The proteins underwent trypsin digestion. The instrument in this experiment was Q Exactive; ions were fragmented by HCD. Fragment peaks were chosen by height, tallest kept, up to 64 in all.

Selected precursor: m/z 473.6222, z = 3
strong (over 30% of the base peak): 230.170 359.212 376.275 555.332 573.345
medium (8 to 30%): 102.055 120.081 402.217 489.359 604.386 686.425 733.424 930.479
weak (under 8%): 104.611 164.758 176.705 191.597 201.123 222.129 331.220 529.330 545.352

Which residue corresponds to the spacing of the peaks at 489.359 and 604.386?
The match is aspartate (D): gap 115.027, residue mass 115.027.

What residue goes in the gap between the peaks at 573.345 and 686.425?
The gap amounts to 113.080; the matching residue is leucine or isoleucine (L/I) at residue mass 113.084.

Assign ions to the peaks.
y1 at 376.275, y2 at 489.359, y3 at 604.386, y4 at 733.424, b1 at 359.212, b3 at 573.345, b4 at 686.425, b3-H2O at 555.332, a1 at 331.220, a3 at 545.352, imm E at 102.055, cleaved tag at 230.170

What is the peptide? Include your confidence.
(+229.16)-ELTLEDLK(+229.16) (99%)

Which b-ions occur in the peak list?
b1, b3 and b4.

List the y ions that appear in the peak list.
y1, y2, y3 and y4.

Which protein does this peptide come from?
Monocyte differentiation antigen CD14 (CD14, P08571), residues 120 to 127.